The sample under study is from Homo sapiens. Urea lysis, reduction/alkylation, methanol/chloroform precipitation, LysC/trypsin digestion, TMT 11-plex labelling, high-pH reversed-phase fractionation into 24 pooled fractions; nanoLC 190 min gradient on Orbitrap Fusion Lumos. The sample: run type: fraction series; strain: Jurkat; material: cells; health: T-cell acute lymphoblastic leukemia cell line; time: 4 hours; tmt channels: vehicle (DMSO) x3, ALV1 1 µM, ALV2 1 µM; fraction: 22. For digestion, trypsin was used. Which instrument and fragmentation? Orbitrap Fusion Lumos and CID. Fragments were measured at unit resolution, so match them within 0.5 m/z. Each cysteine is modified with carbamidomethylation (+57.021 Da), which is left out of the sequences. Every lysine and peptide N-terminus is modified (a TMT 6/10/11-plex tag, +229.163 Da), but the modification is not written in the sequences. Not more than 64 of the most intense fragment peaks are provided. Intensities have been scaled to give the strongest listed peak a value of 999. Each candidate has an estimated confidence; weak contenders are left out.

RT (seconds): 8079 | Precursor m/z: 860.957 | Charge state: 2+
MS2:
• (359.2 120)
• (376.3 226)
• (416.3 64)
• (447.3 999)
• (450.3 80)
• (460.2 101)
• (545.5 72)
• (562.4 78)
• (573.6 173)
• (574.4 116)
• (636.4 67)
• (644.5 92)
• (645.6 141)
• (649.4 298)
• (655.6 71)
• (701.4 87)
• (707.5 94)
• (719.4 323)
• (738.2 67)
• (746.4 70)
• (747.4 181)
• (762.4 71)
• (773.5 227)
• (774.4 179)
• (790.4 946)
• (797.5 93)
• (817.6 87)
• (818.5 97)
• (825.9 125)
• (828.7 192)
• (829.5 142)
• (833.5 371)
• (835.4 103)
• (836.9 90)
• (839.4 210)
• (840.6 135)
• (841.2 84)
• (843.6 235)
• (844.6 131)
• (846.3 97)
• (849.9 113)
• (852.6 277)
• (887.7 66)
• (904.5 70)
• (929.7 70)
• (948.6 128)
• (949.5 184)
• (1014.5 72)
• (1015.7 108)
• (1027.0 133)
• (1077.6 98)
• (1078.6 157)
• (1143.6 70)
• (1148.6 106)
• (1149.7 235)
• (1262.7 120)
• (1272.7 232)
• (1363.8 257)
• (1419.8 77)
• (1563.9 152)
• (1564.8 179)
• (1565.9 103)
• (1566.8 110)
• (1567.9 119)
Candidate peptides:
* ETLAQ(+0.98)LQQEFQR (98%)
Modified residues: deamidation on Q5; Chemical formula: C72[13C]4H122N19[15N]O25; Monoisotopic mass: 1719.8995 Da; Matched intensity: 16%; Bond coverage: 8 of 11; Source protein: Prefoldin subunit 6 (PFDN6, O15212); Species: Homo sapiens; Neutral mass: 1719.899 Da
Ion assignments: y3 450.3, y5 707.5, y6 835.4, y7 948.6, y8 1077.6, y9 1148.6, b1 359.2, b2 460.2, b3 573.6, b4 644.5, b5 773.5, b7 1014.5, y4-NH3 562.4, y6-NH3 818.5, a3 545.5